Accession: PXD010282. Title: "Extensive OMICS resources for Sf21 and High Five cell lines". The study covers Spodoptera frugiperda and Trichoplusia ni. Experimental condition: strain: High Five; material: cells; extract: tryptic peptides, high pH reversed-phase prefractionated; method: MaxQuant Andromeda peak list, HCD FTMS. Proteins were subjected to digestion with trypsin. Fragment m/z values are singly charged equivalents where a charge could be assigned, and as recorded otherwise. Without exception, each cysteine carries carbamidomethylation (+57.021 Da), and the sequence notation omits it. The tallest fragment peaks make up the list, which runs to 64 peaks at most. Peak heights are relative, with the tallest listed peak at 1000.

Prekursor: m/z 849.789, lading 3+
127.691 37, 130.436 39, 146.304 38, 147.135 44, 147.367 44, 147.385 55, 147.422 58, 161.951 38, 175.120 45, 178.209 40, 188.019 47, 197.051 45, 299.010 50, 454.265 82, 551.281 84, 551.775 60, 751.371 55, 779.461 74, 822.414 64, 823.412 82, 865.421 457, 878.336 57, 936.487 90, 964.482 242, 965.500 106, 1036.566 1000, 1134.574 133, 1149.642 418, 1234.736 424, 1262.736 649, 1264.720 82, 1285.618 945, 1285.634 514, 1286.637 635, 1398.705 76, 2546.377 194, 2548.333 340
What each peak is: 1036.566 b9; 1262.736 b11; 1286.637 y11 isotope; 1285.634 y11; 865.421 y7; 1234.736 a11; 1149.642 b10; 964.482 y8; 551.281 y9++; 454.265 b8++; 1398.705 y12; 779.461 b7; 751.371 y6; 175.120 y1
Proposed peptides:
* APIRPLMQEIIPSHVNVNEFSR (90%)
PTMs: none
Calculated monoisotopic mass: 2546.3428 Da
Matched intensity: 64%
Cleavages seen: 10 of 21
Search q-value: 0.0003
Protein match: YLP motif-containing protein 1 (LOC113495584, A0A7E5VPE4)
Location: 542-563
Protein's organism: Trichoplusia ni
Residues whose order the peaks leave open: A1-M7, P12-S13, V17-S21